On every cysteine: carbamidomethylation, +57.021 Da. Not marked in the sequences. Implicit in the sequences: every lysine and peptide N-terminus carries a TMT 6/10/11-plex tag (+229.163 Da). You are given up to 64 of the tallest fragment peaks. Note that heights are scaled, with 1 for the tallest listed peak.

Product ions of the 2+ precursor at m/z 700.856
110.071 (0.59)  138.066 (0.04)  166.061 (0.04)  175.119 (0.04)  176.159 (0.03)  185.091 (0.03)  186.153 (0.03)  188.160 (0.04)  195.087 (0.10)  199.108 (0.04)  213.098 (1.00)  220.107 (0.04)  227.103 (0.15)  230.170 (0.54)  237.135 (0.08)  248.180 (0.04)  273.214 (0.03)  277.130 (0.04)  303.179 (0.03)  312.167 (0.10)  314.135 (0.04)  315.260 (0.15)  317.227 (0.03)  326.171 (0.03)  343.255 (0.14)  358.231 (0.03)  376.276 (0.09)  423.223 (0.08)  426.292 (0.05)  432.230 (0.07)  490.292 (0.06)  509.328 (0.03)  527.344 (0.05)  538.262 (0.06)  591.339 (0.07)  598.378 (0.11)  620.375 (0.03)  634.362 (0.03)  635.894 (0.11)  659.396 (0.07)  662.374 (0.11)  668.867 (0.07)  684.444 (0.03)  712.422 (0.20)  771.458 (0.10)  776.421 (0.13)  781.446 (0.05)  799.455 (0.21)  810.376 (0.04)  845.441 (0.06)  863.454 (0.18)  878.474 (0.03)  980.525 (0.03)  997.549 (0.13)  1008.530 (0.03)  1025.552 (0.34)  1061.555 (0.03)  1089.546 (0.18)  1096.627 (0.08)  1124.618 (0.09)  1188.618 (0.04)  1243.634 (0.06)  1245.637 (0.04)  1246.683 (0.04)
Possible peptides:
#1 LM(+15.99)TANSPEVHG (prob. 99%)
Modified residues: oxidation on M2
Elemental formula: C56[13C]4H98N15[15N]O20S
Explained intensity: 75%
Backbone bonds with an ion: 8 of 10
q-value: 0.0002
Protein: Stannin (Snn, P61807)
Taxon: Mus musculus
Order not fixed by the main ion series: P7-E8, H10-G11
Peak assignments:
110.071	immonium H
185.091	int. SP
195.087	y2-H2O
199.108	int. PE-CO
213.098	y2
227.103	int. PE
230.170	tag ion
237.135	int. VH
312.167	y3
314.135	int. SPE
315.260	a1
326.171	int. PEV
343.255	b1
426.292	b2-CH4SO
490.292	b2
527.344	b3-CH4SO
538.262	y5
591.339	b3
598.378	b4-CH4SO
662.374	b4
712.422	b5-CH4SO
776.421	b5
799.455	b6-CH4SO
810.376	y8
845.441	b6-H2O
863.454	b6
1025.552	b8-CH4SO
1061.555	a8
1089.546	b8
1124.618	b9-CH4SO
1188.618	b9

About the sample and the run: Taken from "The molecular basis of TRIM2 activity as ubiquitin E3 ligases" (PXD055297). Species listed for the study: Homo sapiens and Mus musculus. Recorded for this sample: method: TMT isobaric labelling, high pH reversed-phase fractionation, nanoLC-MS/MS DDA; fraction: fraction 10. The protease here was trypsin. Dissociation method: HCD.